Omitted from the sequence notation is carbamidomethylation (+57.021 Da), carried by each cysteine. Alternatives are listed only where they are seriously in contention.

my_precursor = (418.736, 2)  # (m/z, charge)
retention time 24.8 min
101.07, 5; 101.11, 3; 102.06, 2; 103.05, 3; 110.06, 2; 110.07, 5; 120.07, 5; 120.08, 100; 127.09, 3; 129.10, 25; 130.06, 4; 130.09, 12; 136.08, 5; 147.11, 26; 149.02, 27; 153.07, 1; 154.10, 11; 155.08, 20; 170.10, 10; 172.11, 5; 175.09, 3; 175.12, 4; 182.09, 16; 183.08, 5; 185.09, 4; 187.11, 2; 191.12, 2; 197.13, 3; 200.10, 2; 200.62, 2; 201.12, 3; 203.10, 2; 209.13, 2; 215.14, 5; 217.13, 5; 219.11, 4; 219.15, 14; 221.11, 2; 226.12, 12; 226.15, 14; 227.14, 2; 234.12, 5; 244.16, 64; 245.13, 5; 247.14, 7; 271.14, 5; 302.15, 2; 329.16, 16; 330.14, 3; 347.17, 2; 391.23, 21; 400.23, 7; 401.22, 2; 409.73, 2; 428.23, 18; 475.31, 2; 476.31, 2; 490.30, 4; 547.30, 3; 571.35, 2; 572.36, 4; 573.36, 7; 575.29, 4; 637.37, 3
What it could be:
  QAFVFPK, high, 99%
Chemical formula: C42H61N9O9
Calculated mass: 835.4592 Da
Bonds covered: 5 of 6
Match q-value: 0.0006
Protein: Pentraxin family member (CRP, F6PZG1)
Organism: Equus caballus
Neutral mass: 835.457 Da
Residues the ladder does not order: Q1-A2
Interpreted peaks: {"120.08": "imm F", "244.16": "y2", "147.11": "y1", "129.10": "y1-18", "391.23": "y3", "428.23": "b4-18", "182.09": "b2-18", "329.16": "b3-18", "219.15": "internal-FV-28", "226.15": "y2-18", "130.09": "y1-17", "247.14": "internal-FV", "172.11": "a2", "217.13": "internal-FP-28", "245.13": "internal-FP", "101.07": "a1", "183.08": "b2-17", "219.11": "internal-AF", "575.29": "b5-18", "490.30": "y4", "330.14": "b3-17", "101.11": "imm K", "637.37": "y5", "191.12": "internal-AF-28", "409.73": "precursor-18^2", "347.17": "b3", "200.10": "b2", "227.14": "y2-17"}

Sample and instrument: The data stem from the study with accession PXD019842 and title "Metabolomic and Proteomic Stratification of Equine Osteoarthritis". The sample under study is from Equus caballus. Protein digestion was performed with trypsin. MS used: Q Exactive.